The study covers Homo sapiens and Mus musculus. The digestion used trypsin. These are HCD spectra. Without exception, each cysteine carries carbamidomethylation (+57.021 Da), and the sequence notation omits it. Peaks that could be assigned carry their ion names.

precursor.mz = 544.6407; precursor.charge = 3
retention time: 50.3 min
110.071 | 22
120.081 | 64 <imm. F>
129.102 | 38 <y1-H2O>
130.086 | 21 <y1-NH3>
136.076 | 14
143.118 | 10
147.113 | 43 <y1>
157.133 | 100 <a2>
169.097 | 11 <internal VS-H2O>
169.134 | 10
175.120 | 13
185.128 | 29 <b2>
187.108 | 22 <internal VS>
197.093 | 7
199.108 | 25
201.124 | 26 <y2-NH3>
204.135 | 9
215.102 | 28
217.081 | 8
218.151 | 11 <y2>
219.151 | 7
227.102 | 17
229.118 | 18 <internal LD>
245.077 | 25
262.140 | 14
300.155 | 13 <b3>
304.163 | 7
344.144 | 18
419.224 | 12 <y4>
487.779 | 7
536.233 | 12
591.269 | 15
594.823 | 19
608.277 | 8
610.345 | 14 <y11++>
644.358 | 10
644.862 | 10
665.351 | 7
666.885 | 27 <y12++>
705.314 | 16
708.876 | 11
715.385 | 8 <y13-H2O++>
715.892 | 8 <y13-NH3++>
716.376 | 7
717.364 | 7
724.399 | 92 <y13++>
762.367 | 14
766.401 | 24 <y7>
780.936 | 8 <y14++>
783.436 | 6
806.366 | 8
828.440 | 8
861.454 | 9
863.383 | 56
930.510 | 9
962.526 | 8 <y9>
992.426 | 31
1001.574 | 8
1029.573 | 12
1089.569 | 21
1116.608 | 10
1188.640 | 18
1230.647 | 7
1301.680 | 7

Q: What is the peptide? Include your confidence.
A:
1. ALDLTRPVTFVSNAK [0.99]